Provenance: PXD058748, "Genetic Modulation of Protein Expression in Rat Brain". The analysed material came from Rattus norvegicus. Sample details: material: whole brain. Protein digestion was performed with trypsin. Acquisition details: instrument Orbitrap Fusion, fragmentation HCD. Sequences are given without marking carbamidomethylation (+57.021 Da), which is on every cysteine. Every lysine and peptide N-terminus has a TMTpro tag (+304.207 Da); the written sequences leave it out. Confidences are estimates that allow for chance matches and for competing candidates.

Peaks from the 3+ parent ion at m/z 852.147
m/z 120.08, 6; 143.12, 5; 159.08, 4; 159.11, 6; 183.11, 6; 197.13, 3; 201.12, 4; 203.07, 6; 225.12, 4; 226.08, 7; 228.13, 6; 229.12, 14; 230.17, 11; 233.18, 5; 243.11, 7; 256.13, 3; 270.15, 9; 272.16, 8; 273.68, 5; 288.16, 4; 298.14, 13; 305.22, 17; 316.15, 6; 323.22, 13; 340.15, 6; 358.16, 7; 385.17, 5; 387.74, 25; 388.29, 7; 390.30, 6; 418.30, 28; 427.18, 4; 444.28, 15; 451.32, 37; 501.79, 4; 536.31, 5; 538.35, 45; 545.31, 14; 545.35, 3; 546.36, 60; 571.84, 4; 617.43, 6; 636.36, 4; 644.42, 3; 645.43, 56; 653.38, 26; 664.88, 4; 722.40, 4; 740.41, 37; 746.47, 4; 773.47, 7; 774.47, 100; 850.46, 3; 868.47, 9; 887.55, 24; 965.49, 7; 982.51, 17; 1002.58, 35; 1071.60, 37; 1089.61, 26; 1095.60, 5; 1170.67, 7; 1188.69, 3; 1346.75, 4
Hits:
1. LQVELDSVTGLLNQSDSK	firm, 99%
Modifications: only the fixed ones
Molecular formula: C98[13C]14H190N24[15N]4O38
Taxon: Rattus norvegicus
Precursor neutral mass: 2553.419 Da
Ions assigned:
int. TG 159.08
int. VT-H2O 183.11
int. VT 201.12
int. DS 203.07
int. QV 228.13
int. VE 229.12
int. NQ 243.11
int. SVT-H2O 270.15
int. TGL 272.16
int. SVT 288.16
int. LDS-H2O 298.14
whole tag 305.22
int. LDS 316.15
int. ELD-H2O 340.15
int. ELD 358.16
a1 390.30
b1 418.30
y1 451.32
y2 538.35
b2 546.36
a3 617.43
b3 645.43
y3 653.38
y4-H2O 722.40
y4 740.41
a4 746.47
b4 774.47
y5-H2O 850.46
y5 868.47
b5 887.55
y6-NH3 965.49
y6 982.51
b6 1002.58
b7-H2O 1071.60
b7 1089.61
y7 1095.60
b8-H2O 1170.67
b8 1188.69
b10 1346.75